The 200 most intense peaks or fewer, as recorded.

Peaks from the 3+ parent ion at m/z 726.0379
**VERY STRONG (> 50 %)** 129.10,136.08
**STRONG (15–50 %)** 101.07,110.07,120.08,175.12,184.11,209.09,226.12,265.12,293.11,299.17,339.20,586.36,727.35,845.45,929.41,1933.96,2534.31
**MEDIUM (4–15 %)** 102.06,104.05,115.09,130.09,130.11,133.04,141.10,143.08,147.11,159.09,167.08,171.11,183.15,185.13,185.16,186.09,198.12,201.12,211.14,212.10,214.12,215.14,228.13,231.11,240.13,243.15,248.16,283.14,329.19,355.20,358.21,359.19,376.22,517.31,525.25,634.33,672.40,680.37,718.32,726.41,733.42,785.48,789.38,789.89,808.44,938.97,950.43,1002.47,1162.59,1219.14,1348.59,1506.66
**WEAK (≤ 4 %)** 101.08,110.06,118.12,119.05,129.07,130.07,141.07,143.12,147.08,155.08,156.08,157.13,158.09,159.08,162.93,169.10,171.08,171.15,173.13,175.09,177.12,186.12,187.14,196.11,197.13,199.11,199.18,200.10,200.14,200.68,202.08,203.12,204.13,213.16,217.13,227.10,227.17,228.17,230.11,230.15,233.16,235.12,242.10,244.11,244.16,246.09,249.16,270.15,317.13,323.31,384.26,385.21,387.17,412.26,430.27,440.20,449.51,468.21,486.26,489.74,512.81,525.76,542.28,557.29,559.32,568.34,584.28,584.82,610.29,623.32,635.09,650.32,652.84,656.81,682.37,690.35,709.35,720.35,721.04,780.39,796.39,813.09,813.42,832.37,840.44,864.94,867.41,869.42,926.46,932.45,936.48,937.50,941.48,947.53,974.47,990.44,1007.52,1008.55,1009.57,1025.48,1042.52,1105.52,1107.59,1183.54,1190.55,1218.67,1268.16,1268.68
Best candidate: NKGWLGFEHC(+57.02)TLFPIQTK
Chance of being right: 99%
Mods: carbamidomethylation on C10; Chemical formula: C101H150N26O26S; Precursor error: -0.8 ppm; Matched intensity: 34%; Cleavages seen: 8 of 17; Protein's organism: Nematostella vectensis; Observed mass: 2175.092 Da; Order not shown by the fragments: N1-K2, W4-H9, C10-L12, P14-I15
Annotation:
101.07: immonium Q
102.06: immonium E
110.07: immonium H
120.08: immonium F
129.10: y1-H2O
130.09: y1-NH3
130.11: y1-H2O isotope
133.04: immonium C(cam)
147.11: y1
159.09: immonium W
226.12: b2-NH3
230.15: y2-H2O
243.15: b2
248.16: y2
249.16: y2 isotope
283.14: b3-NH3
339.20: int. PIQ
358.21: y3-H2O
359.19: y3-NH3
376.22: y3
586.36: y5
733.42: y6
780.39: y13-H2O 2+
938.97: y15 2+
1107.59: y9
1933.96: y16

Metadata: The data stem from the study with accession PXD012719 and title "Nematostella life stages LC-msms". The sample was taken from Nematostella vectensis. Peptides were generated by digestion with trypsin. Spectra were acquired on Q Exactive. Note that fragments of known charge are reported as if singly charged.